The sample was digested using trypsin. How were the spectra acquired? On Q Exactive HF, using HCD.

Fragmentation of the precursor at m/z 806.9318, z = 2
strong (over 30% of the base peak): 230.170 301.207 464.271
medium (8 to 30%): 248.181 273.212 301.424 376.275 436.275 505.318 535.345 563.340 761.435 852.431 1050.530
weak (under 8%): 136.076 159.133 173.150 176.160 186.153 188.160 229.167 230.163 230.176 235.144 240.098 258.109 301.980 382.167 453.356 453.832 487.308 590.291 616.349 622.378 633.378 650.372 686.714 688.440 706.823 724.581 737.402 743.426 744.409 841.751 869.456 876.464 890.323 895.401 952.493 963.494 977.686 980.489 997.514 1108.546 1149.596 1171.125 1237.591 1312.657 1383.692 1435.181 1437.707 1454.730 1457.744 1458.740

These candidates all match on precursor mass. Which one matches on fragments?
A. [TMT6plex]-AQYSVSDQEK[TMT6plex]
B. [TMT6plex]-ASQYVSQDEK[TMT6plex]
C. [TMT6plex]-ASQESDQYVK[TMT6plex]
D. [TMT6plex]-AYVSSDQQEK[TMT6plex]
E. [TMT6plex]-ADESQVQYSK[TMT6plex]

(D)
Looking at matched b and y ions, we get 8 for A, 6 for B, 4 for C, 18 for D and 4 for E.

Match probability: 99%
Assignments: Y immonium = 136.076; whole tag = 230.170; internal QE-H2O = 240.098; internal QE = 258.109; a1+ = 273.212; b1+ = 301.207; y1+ = 376.275; a2+ = 436.275; b2+ = 464.271; y2-H2O+ = 487.308; y2+ = 505.318; a3+ = 535.345; b3+ = 563.340; y3-NH3+ = 616.349; a4+ = 622.378; y3+ = 633.378; b4+ = 650.372; b5+ = 737.402; y4-H2O+ = 743.426; y4-NH3+ = 744.409; y4+ = 761.435; b6+ = 852.431; y5+ = 876.464; a7+ = 952.493; y6+ = 963.494; b7+ = 980.489; y7+ = 1050.530; b8+ = 1108.546; y8+ = 1149.596; b9+ = 1237.591; y9+ = 1312.657